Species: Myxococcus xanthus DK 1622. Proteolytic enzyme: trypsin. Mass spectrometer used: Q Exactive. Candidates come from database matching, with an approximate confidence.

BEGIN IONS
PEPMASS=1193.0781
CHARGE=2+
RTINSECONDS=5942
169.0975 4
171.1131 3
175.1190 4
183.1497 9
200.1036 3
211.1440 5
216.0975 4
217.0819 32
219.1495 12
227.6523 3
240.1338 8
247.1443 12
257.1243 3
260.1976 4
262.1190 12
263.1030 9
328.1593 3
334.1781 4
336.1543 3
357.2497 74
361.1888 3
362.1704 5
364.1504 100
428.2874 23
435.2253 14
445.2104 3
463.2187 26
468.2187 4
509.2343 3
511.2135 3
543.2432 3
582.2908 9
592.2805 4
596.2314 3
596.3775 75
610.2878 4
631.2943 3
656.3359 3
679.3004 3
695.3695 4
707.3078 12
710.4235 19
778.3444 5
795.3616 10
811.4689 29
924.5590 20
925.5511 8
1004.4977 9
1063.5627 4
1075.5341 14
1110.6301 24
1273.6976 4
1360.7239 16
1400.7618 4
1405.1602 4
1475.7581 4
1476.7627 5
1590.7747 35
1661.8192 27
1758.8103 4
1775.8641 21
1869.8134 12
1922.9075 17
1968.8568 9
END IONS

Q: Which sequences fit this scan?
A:
1. TDFVFNAN[+0.9840]DSYWLTNPAAPLK - 98%

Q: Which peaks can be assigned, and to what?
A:
ion	m/z
internal-PA	169.10
internal-PL-CO	183.15
internal-PL	211.14
internal-TN	216.10
b2	217.08
internal-FV-CO	219.15
internal-PAA	240.13
internal-FV	247.14
y2	260.20
internal-FN	262.12
internal-DF	263.10
a3	336.15
y3	357.25
internal-VFN	361.19
internal-DFV	362.17
b3	364.15
y4	428.29
a4	435.23
b4-H2O	445.21
b4	463.22
a5	582.29
b5-H2O	592.28
y6	596.38
b5	610.29
b6-NH3	707.31
y7	710.42
b7-NH3	778.34
b7	795.36
y8	811.47
y9	924.56
y10	1110.63
y11	1273.70
y12	1360.72
y13	1475.76
y13 13C	1476.76
y14	1590.77
y15	1661.82
y16	1775.86
b16-NH3	1869.81

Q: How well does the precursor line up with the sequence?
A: Using the theoretical m/z of 1193.0735, one obtains an error of +3.8 ppm.

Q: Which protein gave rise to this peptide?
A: Penicillin acylase family protein (MXAN_2906, Q1D8A6), residues 494 to 514.

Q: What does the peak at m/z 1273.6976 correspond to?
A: Identity of m/z 1273.6976: y11 - the last 11 residues (YWLTNPAAPLK), charge 1+.

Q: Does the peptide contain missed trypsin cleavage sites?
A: The peptide contains none.